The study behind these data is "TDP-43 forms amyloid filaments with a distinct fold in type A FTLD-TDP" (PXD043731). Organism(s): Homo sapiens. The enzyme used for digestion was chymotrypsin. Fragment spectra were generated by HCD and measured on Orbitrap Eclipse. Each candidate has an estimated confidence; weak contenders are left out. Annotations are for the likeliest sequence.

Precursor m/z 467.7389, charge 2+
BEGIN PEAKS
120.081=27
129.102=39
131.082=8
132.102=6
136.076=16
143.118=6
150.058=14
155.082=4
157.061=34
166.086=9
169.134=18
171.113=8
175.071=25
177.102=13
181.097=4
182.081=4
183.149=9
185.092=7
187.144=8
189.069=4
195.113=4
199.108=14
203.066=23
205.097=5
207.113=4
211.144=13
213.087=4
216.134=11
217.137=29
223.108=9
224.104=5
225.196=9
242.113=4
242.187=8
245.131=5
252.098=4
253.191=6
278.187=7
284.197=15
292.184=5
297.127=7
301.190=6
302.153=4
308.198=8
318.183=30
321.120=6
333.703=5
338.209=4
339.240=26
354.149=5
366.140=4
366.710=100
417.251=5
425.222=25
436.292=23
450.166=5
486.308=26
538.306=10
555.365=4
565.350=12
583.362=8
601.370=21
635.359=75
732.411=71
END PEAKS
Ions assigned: {"120.081": "imm F", "150.058": "y1", "175.071": "a2", "183.149": "int. PL-CO", "185.092": "int. DP-CO", "195.113": "int. PP", "203.066": "b2", "211.144": "int. PL", "213.087": "int. DP", "242.187": "int. LK", "297.127": "y2", "308.198": "int. PPL", "318.183": "y5(2+)", "339.240": "int. PLK", "366.710": "y6(2+)", "425.222": "y3", "436.292": "int. PPLK", "486.308": "int. PLKF", "538.306": "y4", "583.362": "int. PPLKF", "635.359": "y5", "732.411": "y6"}
Candidate sequences: {"SDPPLKFM": "99%"}
Molecular formula: C43H67N9O12S
Theoretical neutral mass: 933.4630 Da
Precursor mass error: +0.3 ppm
Explained intensity: 58%
Backbone bonds with an ion: 6 of 7
Neutral mass: 933.463 Da
Order not shown by the fragments: S1-D2